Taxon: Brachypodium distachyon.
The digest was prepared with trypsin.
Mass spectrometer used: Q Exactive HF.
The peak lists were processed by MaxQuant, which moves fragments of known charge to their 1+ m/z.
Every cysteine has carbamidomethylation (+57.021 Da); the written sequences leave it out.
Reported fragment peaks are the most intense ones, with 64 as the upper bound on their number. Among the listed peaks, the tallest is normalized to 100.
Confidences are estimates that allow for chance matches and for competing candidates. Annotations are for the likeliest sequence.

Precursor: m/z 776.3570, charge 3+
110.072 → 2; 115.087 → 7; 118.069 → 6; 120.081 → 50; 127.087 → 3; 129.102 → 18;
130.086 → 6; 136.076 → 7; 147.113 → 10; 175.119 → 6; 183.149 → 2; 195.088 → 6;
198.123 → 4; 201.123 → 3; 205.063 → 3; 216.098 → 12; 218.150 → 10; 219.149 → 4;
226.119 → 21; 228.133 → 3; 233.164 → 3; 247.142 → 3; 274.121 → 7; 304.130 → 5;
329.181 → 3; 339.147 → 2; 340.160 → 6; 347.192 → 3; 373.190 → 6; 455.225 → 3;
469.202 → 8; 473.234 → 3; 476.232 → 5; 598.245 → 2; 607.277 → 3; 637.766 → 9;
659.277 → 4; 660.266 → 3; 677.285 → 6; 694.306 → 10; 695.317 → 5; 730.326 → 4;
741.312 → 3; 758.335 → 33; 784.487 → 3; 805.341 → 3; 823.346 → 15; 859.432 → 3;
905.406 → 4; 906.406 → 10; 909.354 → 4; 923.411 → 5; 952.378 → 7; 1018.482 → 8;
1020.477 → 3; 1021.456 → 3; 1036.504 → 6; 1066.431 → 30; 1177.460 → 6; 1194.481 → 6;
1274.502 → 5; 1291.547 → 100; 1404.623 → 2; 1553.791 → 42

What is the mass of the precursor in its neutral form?
The expression (m/z − 1.00728) × 3 evaluates to 2326.049 Da.

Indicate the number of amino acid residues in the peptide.
21 amino acid residues.

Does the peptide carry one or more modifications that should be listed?
Yes, the peptide is modified: oxidation on M7.

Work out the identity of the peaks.
147.113,y1+
218.150,y2+
347.192,y3+
476.232,y4+
607.277,y5+
694.306,y6+
823.346,y7+
952.378,y8+
1066.431,y9+
1194.481,y10+
1291.547,y11+
1404.623,y12+
216.098,b2+
473.234,b5+
677.285,b7+
1036.504,b10+
129.102,y1-H2O+
130.086,y1-NH3+
201.123,y2-NH3+
329.181,y3-H2O+
339.147,y6-NH3++
805.341,y7-H2O+
1177.460,y10-NH3+
1274.502,y11-NH3+
637.766,y11-NH3++
455.225,b5-H2O+
659.277,b7-H2O+
660.266,b7-NH3+
758.335,b8-H2O+
859.432,b9-CH4SO+
905.406,b9-H2O+
906.406,b9-NH3+
1018.482,b10-H2O+
198.123,PQ-CO internal
205.063,GM(ox) internal
219.149,VF-CO internal
226.119,PQ internal
247.142,VF internal
304.130,VGM(ox) internal
340.160,PQN internal
469.202,PQNE internal
598.245,PQNEE internal
120.081,Imm-F

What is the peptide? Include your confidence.
- TNTGVGM(ox)VFLPQNEESMEEAK [near certain]

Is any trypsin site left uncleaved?
The peptide contains none.

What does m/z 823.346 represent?
Identity of m/z 823.346: y7+ - the last 7 residues (ESMEEAK), charge 1+.